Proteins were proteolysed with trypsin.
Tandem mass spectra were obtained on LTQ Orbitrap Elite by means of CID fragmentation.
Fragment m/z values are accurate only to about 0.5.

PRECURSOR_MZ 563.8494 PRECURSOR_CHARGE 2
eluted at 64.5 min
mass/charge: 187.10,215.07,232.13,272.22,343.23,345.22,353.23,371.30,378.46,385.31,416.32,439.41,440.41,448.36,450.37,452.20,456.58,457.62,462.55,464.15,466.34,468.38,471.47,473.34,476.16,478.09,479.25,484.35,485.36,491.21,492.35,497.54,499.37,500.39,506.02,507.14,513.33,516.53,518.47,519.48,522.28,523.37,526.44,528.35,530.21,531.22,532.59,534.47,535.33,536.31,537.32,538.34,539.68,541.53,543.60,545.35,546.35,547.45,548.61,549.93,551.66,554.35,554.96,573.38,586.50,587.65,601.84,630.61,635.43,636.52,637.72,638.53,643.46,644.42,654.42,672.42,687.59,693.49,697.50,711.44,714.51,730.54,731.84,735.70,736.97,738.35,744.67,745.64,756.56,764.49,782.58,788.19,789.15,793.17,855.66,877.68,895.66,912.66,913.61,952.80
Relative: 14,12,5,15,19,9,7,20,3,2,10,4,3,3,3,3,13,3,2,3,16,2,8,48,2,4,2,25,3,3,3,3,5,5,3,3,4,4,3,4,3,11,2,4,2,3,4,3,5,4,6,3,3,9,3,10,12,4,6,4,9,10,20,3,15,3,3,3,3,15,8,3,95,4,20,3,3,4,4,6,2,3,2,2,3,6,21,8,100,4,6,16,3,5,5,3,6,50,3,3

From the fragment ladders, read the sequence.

In neutral form, the 2+ precursor at m/z 563.8494 has a mass of 1125.684 Da.

y ions: C-terminus first, starting mass water plus a proton (19.018):
y2 232.13: +213.11 = possibly G + R, or N + V
y3 345.22: +113.09 = L/I
y4 416.32: +71.10 = A
y5 473.34: +57.02 = G
y6 586.50: +113.16 = L/I
y7 643.46: +56.96 = G
y9 855.66: +212.20 = possibly D + P, or L/I + V
y10 912.66: +57.00 = G
From the end of the y ladder to the whole peptide (MH+): 214.03 = possibly D + V, or L/I + T

b ions read from the N-terminal end; the starting point is a proton (1.007):
b2 215.07: +214.06 = possibly D + V, or L/I + T
b3 272.22: +57.15 = G
b4 385.31: +113.09 = L/I
b5 484.35: +99.04 = V
b6 541.53: +57.18 = G
b7 654.42: +112.89 = L/I
b8 711.44: +57.02 = G
b9 782.58: +71.14 = A
b10 895.66: +113.08 = L/I
From the last b ion to the whole peptide (MH+, less water): 213.02 = possibly G + R, or N + V

Reading, N- to C-terminus: [214.06 Da]GLVGLGAL[213.11 Da] (unresolved stretches are given as masses). Mass does not tell L from I, so L stands for either.

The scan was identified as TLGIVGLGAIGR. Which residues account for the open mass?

214.06 Da is TL, whose residues add up to 214.132.
213.11 Da is GR, whose residues add up to 213.123.
The whole peptide comes to 1125.687 Da, against 1125.684 measured.

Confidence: 0.99
Fragment matches:
187.10: a2
215.07: b2
232.13: y2
272.22: b3
345.22: y3
385.31: b4
416.32: y4
466.34: b5-H2O
473.34: y5
484.35: b5
485.36: b5 isotope
523.37: b6-H2O
541.53: b6
554.96: prec-H2O^2+
586.50: y6
587.65: y6 isotope
636.52: b7-H2O
643.46: y7
644.42: y7 isotope
654.42: b7
693.49: b8-H2O
711.44: b8
764.49: b9-H2O
782.58: b9
855.66: y9
877.68: b10-H2O
895.66: b10
912.66: y10
913.61: y10 isotope